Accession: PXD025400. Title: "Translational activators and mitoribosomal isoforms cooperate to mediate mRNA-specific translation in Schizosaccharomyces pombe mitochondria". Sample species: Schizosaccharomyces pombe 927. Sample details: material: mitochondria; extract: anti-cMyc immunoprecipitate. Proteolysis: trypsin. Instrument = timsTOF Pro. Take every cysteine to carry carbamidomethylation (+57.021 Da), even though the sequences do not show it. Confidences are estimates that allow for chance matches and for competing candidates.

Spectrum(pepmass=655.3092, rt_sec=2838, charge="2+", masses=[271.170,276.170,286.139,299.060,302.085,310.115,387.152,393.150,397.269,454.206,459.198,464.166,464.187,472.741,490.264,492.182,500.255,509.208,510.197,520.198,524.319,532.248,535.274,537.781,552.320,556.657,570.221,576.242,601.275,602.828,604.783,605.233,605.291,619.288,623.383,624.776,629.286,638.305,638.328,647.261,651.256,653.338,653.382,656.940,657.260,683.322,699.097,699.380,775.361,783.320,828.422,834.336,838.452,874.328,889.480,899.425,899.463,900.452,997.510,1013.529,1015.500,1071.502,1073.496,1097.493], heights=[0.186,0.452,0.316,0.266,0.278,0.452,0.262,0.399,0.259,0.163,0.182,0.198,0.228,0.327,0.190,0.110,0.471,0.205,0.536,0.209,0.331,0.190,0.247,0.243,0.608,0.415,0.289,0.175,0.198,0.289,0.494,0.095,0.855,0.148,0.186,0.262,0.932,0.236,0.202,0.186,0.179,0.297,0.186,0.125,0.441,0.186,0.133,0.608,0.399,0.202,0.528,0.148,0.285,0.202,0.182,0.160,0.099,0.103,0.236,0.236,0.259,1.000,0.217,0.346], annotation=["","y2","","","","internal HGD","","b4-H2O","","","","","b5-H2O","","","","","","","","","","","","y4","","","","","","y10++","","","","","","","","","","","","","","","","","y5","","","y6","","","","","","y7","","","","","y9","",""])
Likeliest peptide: THGDAEFLYTR (very strong, 99%)
Monoisotopic mass: 1308.6099 Da | Matched intensity: 26% | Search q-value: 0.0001 | From protein: Putative ATP synthase subunit epsilon, mitochondrial (atp15, P87316) | Precursor neutral mass: 1308.604 Da